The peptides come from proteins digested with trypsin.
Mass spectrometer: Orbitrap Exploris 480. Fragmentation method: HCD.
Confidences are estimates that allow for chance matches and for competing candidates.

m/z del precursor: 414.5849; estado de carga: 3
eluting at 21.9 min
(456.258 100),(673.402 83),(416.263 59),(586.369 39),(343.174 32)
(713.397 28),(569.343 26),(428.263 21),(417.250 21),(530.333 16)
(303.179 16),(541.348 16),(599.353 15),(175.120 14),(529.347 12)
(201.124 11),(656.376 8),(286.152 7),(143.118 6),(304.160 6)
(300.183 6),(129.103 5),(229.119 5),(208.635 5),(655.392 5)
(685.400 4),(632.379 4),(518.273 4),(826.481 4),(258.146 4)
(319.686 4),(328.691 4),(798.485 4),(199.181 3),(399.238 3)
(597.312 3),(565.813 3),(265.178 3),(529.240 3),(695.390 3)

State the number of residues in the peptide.
11 residues in total.

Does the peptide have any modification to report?
No, there is none to report.

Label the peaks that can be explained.
  175.12 y1
  303.18 y2
  416.26 y3
  208.64 y3++
  529.35 y4
  265.18 y4++
  586.37 y5
  673.40 y6
  343.17 b3
  456.26 b4
  569.34 b5
  656.38 b6
  328.69 b6++
  713.40 b7
  826.48 b8
  286.15 y2-NH3
  399.24 y3-NH3
  655.39 y6-H2O
  319.69 b6-H2O++
  695.39 b7-H2O
  428.26 a4
  541.35 a5
  685.40 a7
  798.49 a8
  201.12 int(IS)
  258.15 int(ISG)

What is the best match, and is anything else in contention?
RGEIISGIIQR - firm

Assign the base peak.
The ion at m/z 456.258 is b4, corresponding to the first 4 residues (RGEI), charge 1+.

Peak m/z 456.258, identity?
At m/z 456.258: b4, corresponding to the first 4 residues (RGEI), charge 1+.

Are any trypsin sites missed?
1 left uncut: after R1.